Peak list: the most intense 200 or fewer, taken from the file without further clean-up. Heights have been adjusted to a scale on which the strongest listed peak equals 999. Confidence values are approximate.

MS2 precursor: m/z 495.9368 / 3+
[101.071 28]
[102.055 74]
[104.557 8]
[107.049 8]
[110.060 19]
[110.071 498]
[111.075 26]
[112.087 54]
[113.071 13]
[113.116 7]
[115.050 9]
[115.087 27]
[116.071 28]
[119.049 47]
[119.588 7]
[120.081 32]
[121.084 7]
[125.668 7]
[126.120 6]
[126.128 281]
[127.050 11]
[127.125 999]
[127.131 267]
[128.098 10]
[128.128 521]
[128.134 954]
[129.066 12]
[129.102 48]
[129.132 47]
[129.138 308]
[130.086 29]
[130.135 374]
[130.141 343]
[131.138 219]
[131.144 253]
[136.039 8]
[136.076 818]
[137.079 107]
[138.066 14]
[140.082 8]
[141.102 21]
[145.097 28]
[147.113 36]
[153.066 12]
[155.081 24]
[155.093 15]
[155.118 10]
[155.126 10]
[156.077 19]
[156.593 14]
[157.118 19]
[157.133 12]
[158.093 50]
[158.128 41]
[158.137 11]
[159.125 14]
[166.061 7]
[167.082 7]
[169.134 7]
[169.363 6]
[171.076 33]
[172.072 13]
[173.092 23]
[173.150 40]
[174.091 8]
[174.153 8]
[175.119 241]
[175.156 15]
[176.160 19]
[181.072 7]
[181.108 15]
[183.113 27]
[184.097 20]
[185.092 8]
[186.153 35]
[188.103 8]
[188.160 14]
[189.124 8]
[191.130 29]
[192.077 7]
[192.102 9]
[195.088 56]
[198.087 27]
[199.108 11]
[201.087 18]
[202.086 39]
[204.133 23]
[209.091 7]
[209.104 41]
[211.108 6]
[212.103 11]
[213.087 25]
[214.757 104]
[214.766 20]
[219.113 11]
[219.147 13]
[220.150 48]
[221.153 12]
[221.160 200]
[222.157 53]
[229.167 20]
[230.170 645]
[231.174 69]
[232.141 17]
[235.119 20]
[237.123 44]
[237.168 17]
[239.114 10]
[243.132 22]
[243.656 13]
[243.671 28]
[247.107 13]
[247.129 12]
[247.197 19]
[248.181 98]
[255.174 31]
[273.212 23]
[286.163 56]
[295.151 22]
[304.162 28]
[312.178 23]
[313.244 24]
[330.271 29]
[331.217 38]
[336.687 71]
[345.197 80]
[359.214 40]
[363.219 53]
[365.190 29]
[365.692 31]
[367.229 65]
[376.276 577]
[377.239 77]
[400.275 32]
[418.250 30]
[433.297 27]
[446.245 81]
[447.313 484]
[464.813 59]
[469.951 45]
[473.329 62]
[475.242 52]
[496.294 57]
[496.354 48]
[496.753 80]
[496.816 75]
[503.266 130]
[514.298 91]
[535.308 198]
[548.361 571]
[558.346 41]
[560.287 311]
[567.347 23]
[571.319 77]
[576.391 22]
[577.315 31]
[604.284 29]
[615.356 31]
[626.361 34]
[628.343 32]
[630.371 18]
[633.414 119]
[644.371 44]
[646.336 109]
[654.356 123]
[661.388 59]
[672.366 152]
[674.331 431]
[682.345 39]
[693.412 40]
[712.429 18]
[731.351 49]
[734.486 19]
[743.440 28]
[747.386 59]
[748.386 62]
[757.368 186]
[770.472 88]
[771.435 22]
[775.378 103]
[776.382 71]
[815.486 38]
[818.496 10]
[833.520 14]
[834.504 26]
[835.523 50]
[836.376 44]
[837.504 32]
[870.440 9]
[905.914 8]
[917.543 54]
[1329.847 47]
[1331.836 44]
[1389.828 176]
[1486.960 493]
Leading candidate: (+229.16)-DTGGNTYTAK(+229.16)
Assignment confidence: 99%
Next best: none
PTMs: a TMT 6/10/11-plex tag on the N-terminus and a TMT 6/10/11-plex tag on K10
Precursor error: +0.6 ppm
Matched intensity: 58%
Bonds covered: 9 of 9
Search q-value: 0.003
From protein: Collagen alpha-5(VI) chain (COL6A5, A8TX70)
Residues the ladder does not order: none
Marked peaks:
- 126.120: reporter
- 126.128: reporter
- 127.125: reporter
- 127.131: reporter
- 128.128: reporter
- 128.134: reporter
- 129.132: reporter
- 129.138: reporter
- 130.135: reporter
- 130.141: reporter
- 131.138: reporter
- 131.144: reporter
- 136.076: imm(Y)
- 137.079: imm(Y) isotope
- 230.170: cleaved tag
- 231.174: cleaved tag isotope
- 345.197: b1+
- 376.276: y1+
- 418.250: a2+
- 446.245: b2+
- 447.313: y2+
- 503.266: b3+
- 548.361: y3+
- 560.287: b4+
- 646.336: a5+
- 674.331: b5+
- 693.412: y4-H2O+
- 747.386: a6+
- 757.368: b6-H2O+
- 775.378: b6+
- 776.382: b6+ isotope

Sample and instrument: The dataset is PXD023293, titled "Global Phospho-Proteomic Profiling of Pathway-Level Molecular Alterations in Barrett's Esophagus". Derived from Homo sapiens. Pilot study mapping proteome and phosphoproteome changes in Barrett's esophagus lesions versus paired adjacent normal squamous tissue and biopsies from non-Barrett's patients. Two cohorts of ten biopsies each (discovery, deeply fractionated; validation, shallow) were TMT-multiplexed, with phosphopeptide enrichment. Conditions of this sample: material: esophageal biopsy; multiplexed: Barrett's esophagus, paired adjacent normal and non-Barrett's control biopsies. The protease used was trypsin. These spectra were measured on Q Exactive HF-X. Peaks come from MaxQuant's processed lists, in which most multiply charged fragments are given as 1+.